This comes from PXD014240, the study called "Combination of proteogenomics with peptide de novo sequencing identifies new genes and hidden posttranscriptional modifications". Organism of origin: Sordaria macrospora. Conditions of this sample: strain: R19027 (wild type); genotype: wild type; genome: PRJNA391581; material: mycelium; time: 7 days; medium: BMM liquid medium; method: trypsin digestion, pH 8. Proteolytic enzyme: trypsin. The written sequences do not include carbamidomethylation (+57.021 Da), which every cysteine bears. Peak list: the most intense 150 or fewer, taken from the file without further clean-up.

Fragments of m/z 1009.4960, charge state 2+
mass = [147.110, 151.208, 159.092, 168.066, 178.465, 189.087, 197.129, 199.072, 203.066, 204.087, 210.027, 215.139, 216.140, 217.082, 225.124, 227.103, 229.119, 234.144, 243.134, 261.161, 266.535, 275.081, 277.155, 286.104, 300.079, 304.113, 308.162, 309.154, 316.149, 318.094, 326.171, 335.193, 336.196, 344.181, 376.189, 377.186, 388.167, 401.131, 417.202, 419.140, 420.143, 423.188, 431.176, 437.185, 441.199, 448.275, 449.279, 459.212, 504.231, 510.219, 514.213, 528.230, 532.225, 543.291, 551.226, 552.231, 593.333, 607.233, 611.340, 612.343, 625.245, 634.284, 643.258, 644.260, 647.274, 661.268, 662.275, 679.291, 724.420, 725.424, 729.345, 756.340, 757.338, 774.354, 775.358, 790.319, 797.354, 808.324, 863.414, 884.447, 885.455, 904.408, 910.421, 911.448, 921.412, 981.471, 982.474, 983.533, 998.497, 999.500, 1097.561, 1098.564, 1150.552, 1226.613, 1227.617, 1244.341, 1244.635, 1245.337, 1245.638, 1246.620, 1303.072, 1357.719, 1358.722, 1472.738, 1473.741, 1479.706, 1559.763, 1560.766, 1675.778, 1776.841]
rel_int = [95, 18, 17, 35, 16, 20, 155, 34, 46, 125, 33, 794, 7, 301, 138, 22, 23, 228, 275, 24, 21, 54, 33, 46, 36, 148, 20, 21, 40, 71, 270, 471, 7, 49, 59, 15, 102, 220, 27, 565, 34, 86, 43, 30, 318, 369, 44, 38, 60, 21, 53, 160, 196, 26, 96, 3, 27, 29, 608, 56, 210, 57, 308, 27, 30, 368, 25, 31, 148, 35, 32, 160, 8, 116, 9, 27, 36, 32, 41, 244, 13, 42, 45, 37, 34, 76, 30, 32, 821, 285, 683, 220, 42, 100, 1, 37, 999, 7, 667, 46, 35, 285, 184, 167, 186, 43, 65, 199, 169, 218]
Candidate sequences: {"EITDSDIFVNCIYLTSK": "99%"}
Elemental formula: C89H140N20O31S
Calculated monoisotopic mass: 2016.9714 Da
Intensity explained: 82%
Cleavages seen: 15 of 16
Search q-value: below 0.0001
Precursor neutral mass: 2016.977 Da
Residues whose order the peaks leave open: E1-I2
Peak identities: 147.11 -> y_1 | 234.14 -> y_2 | 335.19 -> y_3 | 448.28 -> y_4 | 611.34 -> y_5 | 724.42 -> y_6 | 884.45 -> y_7 | 998.50 -> y_8 | 1097.56 -> y_9 | 1244.64 -> y_10 | 1357.72 -> y_11 | 1472.74 -> y_12 | 1559.76 -> y_13 | 243.13 -> b_2 | 344.18 -> b_3 | 459.21 -> b_4 | 661.27 -> b_6 | 774.35 -> b_7 | 921.41 -> b_8 | 593.33 -> y_5-H2O | 981.47 -> y_8-NH3 | 1226.61 -> y_10-H2O | 225.12 -> b_2-H2O | 326.17 -> b_3-H2O | 441.20 -> b_4-H2O | 528.23 -> b_5-H2O | 643.26 -> b_6-H2O | 756.34 -> b_7-H2O | 215.14 -> a_2 | 189.09 -> int(TS) | 199.07 -> int(TD-H2O) | 203.07 -> int(DS) | 217.08 -> int(TD) | 229.12 -> int(DI) | 261.16 -> int(IF) | 275.08 -> int(NC) | 277.16 -> int(IY) | 286.10 -> int(TDS-H2O) | 304.11 -> int(TDS) | 316.15 -> int(SDI) | 318.09 -> int(DSD) | 376.19 -> int(DIF) | 388.17 -> int(NCI) | 419.14 -> int(TDSD) | 431.18 -> int(DSDI) | 437.19 -> int(CIY) | 551.23 -> int(NCIY) | 216.14 -> a_2 13C | 336.20 -> y_3 13C | 420.14 -> int(TDSD) 13C | 449.28 -> y_4 13C | 552.23 -> int(NCIY) 13C | 612.34 -> y_5 13C | 644.26 -> b_6-H2O 13C | 662.28 -> b_6 13C | 725.42 -> y_6 13C | 757.34 -> b_7-H2O 13C | 775.36 -> b_7 13C | 885.46 -> y_7 13C | 982.47 -> y_8-NH3 13C | 999.50 -> y_8 13C | 1098.56 -> y_9 13C | 1227.62 -> y_10-H2O 13C | 1245.64 -> y_10 13C | 1358.72 -> y_11 13C | 1473.74 -> y_12 13C